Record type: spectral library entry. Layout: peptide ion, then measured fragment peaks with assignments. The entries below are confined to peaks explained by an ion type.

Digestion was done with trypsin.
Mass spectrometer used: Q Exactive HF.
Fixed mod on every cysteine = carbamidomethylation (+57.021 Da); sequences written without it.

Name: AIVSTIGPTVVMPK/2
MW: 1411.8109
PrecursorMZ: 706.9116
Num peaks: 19
129.103 420 y1-H2O
130.086 233 y1-NH3
147.113 423 y1
157.134 681 a2
185.129 999 b2
244.166 256 y2
284.196 274 b3
355.198 73 int. GPTV
371.231 68 b4
375.205 212 y3
454.269 259 b5-H2O
474.272 139 y4
528.282 60 int. PTVVM
771.443 239 y7
828.465 802 y8
941.549 346 y9
1042.595 175 y10
1129.622 274 y11
1228.702 151 y12
Posterior probability: 99%

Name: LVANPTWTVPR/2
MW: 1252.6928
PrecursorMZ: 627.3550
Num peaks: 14
158.093 75 y1-NH3
171.112 82 int. VA
175.119 264 y1
185.165 822 a2
201.123 90 int. TV
213.160 668 b2
272.171 288 y2
428.739 229 y7++
472.285 121 y4
658.362 251 y5
759.415 139 y6
856.465 999 y7
970.502 275 y8
1041.543 551 y9
Posterior probability: 99%